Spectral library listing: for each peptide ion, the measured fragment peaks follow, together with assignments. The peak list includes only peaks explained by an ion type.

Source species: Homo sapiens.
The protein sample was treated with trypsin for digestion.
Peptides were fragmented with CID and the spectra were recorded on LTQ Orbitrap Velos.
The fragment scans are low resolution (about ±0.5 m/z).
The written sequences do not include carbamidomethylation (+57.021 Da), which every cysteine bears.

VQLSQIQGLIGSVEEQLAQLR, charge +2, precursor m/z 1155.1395
487.39|14.5 <y4>
711.53|13.1 <y6-NH3>
837.59|15.1 <b8-NH3>
949.74|7.3 <b9-H2O>
950.67|7.5 <b9-NH3>
967.72|7.4 <b9>
986.60|29.8 <y8>
987.70|23.1 <y8 iso1>
1041.89|7.1 <y19²⁺>
1062.69|13.5 <b10-H2O>
1080.81|48.6 <b10>
1081.74|16.5 <b10 iso1>
1085.84|19.9 <y9>
1119.75|45.0 <b11-H2O>
1120.77|9.5 <b11-H2O iso1>
1137.89|36.1 <b11>
1138.74|11.6 <b11 iso1>
1172.66|27.2 <y10>
1173.73|19.9 <y10 iso1>
1229.70|100.0 <y11>
1230.69|66.6 <y11 iso1>
1342.68|29.9 <y12>
1343.79|23.1 <y12 iso1>
1452.81|8.0 <b14>
1512.94|29.9 <y14>
Certainty: 0.99

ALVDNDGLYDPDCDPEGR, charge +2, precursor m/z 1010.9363
458.35|24.3 <y4>
628.40|11.6 <b6>
668.46|8.7 <b7-NH3>
715.44|12.9 <y6-H2O>
733.45|19.0 <y6>
734.42|5.8 <y6 iso1>
780.58|9.9 <b8-H2O>
798.58|10.5 <b8>
848.61|12.5 <y7>
943.62|5.7 <b9-H2O>
945.54|100.0 <y8>
946.50|38.3 <y8 iso1>
961.50|10.0 <b9>
1059.70|10.3 <b10-NH3>
1060.53|70.7 <y9>
1061.58|32.0 <y9 iso1>
1076.50|55.9 <b10>
1223.58|35.8 <y10>
1224.48|30.3 <y10 iso1>
1336.54|12.9 <y11>
1393.62|7.4 <y12>
1430.63|7.3 <b13-H2O>
1508.62|14.3 <y13>
Certainty: 0.99

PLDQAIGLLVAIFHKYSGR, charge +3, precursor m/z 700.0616
326.36|16.6 <b3>
448.09|14.0 <y7²⁺>
454.38|14.5 <b4>
482.34|13.6 <y4>
507.36|3.6 <b5-H2O>
525.37|21.6 <b5>
539.86|29.5 <y9²⁺ or b15³⁺>
610.53|15.3 <y5 or a6>
638.44|18.1 <b6>
639.63|4.2 <b6 iso1>
678.53|3.8 <b7-NH3>
731.29|18.2 <y13²⁺>
747.57|10.7 <y6>
787.90|53.4 <y14²⁺>
808.69|5.1 <b8>
823.22|31.0 <y15²⁺>
887.42|15.6 <y16²⁺>
890.77|4.3 <b16²⁺>
894.56|8.4 <y7>
895.63|5.1 <y7 iso1>
921.68|6.5 <b9>
944.92|100.0 <y17²⁺>
1001.24|12.8 <y18²⁺>
1007.72|9.7 <y8>
Certainty: 0.99